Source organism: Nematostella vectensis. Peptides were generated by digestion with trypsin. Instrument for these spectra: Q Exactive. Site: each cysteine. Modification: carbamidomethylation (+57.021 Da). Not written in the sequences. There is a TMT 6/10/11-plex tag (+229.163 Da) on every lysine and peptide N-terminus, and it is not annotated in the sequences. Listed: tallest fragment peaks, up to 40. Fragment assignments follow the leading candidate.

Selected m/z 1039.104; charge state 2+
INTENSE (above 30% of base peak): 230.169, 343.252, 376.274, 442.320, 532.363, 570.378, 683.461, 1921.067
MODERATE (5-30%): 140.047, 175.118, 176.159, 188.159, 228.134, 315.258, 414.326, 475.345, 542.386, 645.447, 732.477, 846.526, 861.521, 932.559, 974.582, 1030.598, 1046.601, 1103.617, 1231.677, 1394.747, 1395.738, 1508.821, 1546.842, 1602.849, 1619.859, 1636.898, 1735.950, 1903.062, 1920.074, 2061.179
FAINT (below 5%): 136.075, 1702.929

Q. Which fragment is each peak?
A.
- 376.274: y1
- 475.345: y2
- 532.363: y3
- 645.447: y4
- 732.477: y5
- 861.521: y6
- 932.559: y7
- 1046.601: y8
- 1103.617: y9
- 1231.677: y10
- 1394.747: y11
- 343.252: b1
- 442.320: b2
- 570.378: b3
- 683.461: b4
- 846.526: b5
- 974.582: b6
- 1602.849: b13
- 315.258: a1
- 414.326: a2
- 542.386: a3
- 228.134: internal VQ
- 136.075: imm. Y
- 230.169: whole tag

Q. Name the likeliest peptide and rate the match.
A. LVQLYQGNAESLGVK (99%)

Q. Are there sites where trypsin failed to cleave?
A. No missed cleavages.

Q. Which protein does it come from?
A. Peptidase M20 domain-containing protein 2 (NEMVEDRAFT_v1g92596, A7RT88), residues 296 to 310.